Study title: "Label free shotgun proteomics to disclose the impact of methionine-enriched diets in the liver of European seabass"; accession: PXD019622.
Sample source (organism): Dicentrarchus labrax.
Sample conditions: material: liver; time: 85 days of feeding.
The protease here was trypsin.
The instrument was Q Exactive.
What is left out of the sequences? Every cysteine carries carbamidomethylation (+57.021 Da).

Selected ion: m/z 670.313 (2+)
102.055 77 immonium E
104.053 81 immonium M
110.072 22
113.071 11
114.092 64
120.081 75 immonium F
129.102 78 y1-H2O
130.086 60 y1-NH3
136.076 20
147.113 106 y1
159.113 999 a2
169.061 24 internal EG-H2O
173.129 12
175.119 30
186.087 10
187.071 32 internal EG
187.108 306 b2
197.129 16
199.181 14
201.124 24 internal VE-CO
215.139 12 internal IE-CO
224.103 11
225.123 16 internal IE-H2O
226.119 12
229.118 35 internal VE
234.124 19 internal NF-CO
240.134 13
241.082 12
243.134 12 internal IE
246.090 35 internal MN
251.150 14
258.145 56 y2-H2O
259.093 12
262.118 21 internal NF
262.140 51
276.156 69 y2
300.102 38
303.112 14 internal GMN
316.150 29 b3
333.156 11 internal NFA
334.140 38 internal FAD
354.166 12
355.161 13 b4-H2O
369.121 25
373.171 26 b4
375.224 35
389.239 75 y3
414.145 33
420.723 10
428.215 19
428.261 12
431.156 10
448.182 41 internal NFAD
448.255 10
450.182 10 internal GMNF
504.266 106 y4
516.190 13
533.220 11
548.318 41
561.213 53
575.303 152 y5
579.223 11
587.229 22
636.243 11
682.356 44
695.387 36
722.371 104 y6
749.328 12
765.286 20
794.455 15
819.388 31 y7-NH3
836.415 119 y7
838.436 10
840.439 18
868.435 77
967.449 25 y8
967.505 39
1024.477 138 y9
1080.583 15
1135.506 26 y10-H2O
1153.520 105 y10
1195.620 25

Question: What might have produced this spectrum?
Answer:
* SVEGMNFADIEK, high

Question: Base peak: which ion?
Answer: The peak at m/z 159.113 is a2: the first 2 residues (SV), charge 1+, minus CO.

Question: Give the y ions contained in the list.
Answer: y1, y2, y3, y4, y5, y6, y7, y8, y9 and y10.